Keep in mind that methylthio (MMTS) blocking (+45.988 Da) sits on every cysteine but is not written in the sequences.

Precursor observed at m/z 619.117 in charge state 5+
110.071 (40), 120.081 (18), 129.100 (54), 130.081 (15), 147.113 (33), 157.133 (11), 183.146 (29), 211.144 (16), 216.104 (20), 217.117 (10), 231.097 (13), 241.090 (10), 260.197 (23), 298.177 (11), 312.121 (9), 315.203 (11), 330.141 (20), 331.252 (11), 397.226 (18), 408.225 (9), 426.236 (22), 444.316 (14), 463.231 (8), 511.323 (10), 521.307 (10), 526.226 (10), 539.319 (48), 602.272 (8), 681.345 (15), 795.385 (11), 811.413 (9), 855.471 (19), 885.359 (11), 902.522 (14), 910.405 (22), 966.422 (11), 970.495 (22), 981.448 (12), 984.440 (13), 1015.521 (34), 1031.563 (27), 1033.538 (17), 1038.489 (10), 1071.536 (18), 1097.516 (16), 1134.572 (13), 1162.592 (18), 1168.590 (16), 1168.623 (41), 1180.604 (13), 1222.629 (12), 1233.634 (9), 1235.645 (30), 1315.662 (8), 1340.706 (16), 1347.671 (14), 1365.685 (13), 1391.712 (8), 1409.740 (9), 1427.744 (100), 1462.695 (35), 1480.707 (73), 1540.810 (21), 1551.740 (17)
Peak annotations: 147.113 y1 +K, 260.197 y2 +L, 444.316 y4 +LA, 902.522 y8, 1031.563 y9 +E, 1168.623 y10 +H, 1340.706 y12 +TA, 1427.744 y13 +S, 1540.810 y14 +I, 1033.538 b9, 1180.604 b10 +F, 1365.685 b12 +AN, 1480.707 b13 +D, 1551.740 b14 +A, 1222.629 y11-NH3, 1409.740 y13-H2O, 312.121 b3-H2O, 1015.521 b9-H2O, 1162.592 b10-H2O, 1233.634 b11-H2O, 1347.671 b12-H2O, 1462.695 b13-H2O, 231.097 a2, 211.144 int PL, 463.231 int PLHD, 110.071 immonium H, 120.081 immonium F
Proposed sequence: EEALKPLHDFANDAISTAHEEETVLALK
How sure: 0.90
Matched intensity: 52%
Residues whose order the peaks leave open: E1-D9, A11-N12, T17-A18, E21-V24, L25-A26

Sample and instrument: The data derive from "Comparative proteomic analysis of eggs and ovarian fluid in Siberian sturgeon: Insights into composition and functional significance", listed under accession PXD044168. Origin (species): Acipenser baerii. Digested with trypsin. MS instrument: Orbitrap Exploris 480.